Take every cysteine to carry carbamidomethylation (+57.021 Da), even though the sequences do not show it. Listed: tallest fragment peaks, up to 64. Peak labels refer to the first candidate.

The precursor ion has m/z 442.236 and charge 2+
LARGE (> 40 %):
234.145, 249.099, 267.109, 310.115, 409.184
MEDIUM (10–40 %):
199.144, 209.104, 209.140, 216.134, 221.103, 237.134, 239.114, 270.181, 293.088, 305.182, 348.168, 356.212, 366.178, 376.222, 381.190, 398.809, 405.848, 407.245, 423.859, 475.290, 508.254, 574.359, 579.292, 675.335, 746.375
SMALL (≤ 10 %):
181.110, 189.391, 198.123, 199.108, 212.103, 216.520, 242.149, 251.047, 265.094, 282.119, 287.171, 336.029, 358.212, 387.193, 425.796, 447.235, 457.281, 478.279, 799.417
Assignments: 199.144 (int(VV)); 209.140 (int(HV-CO)); 216.134 (y2-H2O); 234.145 (y2); 237.134 (int(HV)); 242.149 (int(VAA)); 270.181 (int(VVA)); 282.119 (a2); 287.171 (y3-H2O); 305.182 (y3); 310.115 (b2); 356.212 (y7^2); 358.212 (y4-H2O); 376.222 (y4); 381.190 (a3); 407.245 (int(HVVA)); 409.184 (b3); 457.281 (y5-H2O); 475.290 (y5); 508.254 (b4); 574.359 (y6); 579.292 (b5)
Peptide call: [Carbamyl]-EHVVAASK (prob. 90%)
Monoisotopic mass: 882.4559 Da; Bond coverage: 6 of 7; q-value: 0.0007; Measured neutral mass: 882.457 Da

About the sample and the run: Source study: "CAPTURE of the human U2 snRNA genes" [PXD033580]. Species of origin: Homo sapiens. Formaldehyde crosslinking, nuclei isolation, urea/SDS washes of chromatin, sonication to 200 bp, streptavidin agarose pull-down of biotinylated dCas9, trypsin digestion; label-free LC-MS/MS on a Q Exactive. Conditions of this sample: strain: HEK293 stably expressing dCas9BAP and BirA; material: crosslinked chromatin; treatment: no guide (dCas9 alone); extract: streptavidin pull-down of biotinylated dCas9 (CAPTURE). Peptides were generated by digestion with trypsin. The instrument in this experiment was Q Exactive; ions were fragmented by HCD.